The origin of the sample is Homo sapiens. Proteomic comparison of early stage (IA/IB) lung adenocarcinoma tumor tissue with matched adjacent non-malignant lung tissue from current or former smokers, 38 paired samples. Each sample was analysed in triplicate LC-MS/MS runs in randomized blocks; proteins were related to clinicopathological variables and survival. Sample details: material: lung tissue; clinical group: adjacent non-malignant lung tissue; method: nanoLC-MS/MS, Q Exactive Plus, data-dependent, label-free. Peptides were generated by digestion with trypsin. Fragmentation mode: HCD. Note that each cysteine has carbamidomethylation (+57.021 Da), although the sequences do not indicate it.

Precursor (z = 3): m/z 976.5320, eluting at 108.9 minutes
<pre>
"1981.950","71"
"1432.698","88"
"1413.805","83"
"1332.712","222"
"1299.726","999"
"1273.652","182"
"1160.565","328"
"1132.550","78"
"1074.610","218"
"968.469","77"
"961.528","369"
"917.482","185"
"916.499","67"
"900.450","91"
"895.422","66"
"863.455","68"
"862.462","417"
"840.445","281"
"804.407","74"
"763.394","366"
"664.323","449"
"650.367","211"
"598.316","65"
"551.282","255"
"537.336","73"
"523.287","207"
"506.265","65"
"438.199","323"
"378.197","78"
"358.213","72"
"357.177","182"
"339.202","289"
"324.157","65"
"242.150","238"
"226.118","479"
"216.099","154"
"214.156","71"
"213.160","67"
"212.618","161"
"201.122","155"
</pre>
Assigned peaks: 201.122 TV internal, 213.160 IV internal, 214.156 a2, 216.099 NT internal, 226.118 PQ internal, 242.150 b2, 324.157 y7-17^2+, 339.202 QLP internal, 357.177 b3, 378.197 y4, 506.265 y5, 537.336 PQIVV internal, 650.367 y13^2+, 664.323 y7, 763.394 y8, 862.462 y9, 900.450 b8-17, 917.482 b8, 961.528 y10, 1074.610 y11, 1160.565 b11, 1273.652 b12, 1299.726 y13
Possible peptides:
1. LQDVFNTVGADIIQLPQIVVVGTQSSGK via the M+1 peak (65%)
2. LQDVFNTVGADIIQ(+0.98)LPQIVVVGTQSSGK (25%)
Source protein: Dynamin-1-like protein (DNM1L, O00429)
Protein positions: 11-38
Protein's organism: Homo sapiens
Precursor neutral mass: 2926.574 Da (M+1 peak)